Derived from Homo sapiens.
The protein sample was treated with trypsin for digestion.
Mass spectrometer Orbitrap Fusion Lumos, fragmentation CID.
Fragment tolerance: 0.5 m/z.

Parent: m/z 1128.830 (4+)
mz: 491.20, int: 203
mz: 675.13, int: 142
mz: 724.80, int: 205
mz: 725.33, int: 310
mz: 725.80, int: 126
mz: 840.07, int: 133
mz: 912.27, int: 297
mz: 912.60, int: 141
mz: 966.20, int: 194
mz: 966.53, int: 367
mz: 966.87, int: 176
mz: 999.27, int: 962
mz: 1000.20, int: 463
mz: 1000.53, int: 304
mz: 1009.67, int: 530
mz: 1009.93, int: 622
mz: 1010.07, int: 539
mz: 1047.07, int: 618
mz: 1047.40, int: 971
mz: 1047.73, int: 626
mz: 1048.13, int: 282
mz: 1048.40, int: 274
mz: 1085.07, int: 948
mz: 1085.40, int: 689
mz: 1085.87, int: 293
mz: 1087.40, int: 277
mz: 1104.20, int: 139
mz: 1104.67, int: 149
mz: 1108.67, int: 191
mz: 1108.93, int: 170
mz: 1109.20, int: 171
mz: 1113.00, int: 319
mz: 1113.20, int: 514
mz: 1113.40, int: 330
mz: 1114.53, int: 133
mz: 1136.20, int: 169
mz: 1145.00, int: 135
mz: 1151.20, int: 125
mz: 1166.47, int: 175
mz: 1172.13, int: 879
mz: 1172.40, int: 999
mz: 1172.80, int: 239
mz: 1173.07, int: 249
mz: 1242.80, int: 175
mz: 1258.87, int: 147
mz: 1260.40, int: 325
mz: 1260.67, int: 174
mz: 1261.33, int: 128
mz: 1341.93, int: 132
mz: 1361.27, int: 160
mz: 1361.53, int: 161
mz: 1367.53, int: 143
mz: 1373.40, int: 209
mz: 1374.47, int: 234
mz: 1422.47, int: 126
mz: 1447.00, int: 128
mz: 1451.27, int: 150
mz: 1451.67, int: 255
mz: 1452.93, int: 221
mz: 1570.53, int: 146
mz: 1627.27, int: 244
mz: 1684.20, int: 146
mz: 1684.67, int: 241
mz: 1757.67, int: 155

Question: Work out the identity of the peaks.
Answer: y5 at 675.13; y10 at 1260.40; y11 at 1373.40; b2 at 491.20; b11++ at 1087.40; b12++ at 1151.20; b14++ at 1258.87; b16+++ at 912.27; b17+++ at 966.53; b18+++ at 1009.93; b19++ at 1570.53; b19+++ at 1047.40; b20++ at 1627.27; b20+++ at 1085.07; b21++ at 1684.20; b22++ at 1757.67; b22+++ at 1172.13; b27+++ at 1361.27; b29+++ at 1447.00; y16++ or y8 at 999.27

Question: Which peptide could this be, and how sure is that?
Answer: [TMTpro]-ADAQQNK[TMTpro]FNK[TMTpro]DQQSAFYEILNM[Oxidation]PNLNEEQR
Posterior probability: 99%
Alternative assignments: nothing close

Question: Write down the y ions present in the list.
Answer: y5, y10 and y11.

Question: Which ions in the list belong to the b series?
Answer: b2, b11, b12, b14, b16, b17, b18, b19, b20, b21, b22, b27 and b29.